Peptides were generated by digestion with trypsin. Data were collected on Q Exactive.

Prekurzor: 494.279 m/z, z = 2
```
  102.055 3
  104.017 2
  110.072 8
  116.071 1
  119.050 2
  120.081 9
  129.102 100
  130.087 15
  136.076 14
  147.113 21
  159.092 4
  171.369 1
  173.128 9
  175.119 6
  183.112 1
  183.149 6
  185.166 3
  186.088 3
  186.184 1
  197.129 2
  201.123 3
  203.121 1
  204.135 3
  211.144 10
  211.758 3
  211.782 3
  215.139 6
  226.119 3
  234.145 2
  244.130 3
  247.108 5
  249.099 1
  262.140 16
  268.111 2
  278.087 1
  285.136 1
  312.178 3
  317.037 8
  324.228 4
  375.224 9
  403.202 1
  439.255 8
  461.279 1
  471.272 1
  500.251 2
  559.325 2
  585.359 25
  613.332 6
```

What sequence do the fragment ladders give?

Precursor m/z 494.279, charge 2+, neutral mass 986.543 Da.

With water plus a proton (19.018) as the starting point, the y ladder from the C-terminus reads:
y1 147.113: +128.095 = K
y2 262.140: +115.027 = D
y3 375.224: +113.084 = L/I
y5 585.359: +210.135 = a gap that may be L/I + P (this step gives no order)
Intact peptide (MH+) less the final y ion: 402.19 = a stretch of undetermined residues

For the b series, read from the N-terminus and start from a proton (1.007):
b? 403.202: +402.195 = a stretch of undetermined residues
b? 500.251: +97.049 = P
b? 613.332: +113.081 = L/I
Last b -> MH+ - H2O (whole peptide): 356.21 = a stretch of undetermined residues

Partial sequence: (402.195 Da)PLLDK. Leu and Ile weigh the same, so both are written L.

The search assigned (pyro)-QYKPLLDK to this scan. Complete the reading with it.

402.195 = (pyro)-QYK (calculated 402.190)
Peptide mass: 986.544 Da (calculated).

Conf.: almost certain, 99%
Explained peaks:
* 147.113 = y1
* 262.140 = y2
* 375.224 = y3
* 585.359 = y5
* 403.202 = b3
* 500.251 = b4
* 613.332 = b5
* 129.102 = y1-H2O
* 130.087 = y1-NH3
* 244.130 = y2-H2O
* 247.108 = a2
* 324.228 = internal PLL
* 439.255 = internal PLLD
* 136.076 = Y immonium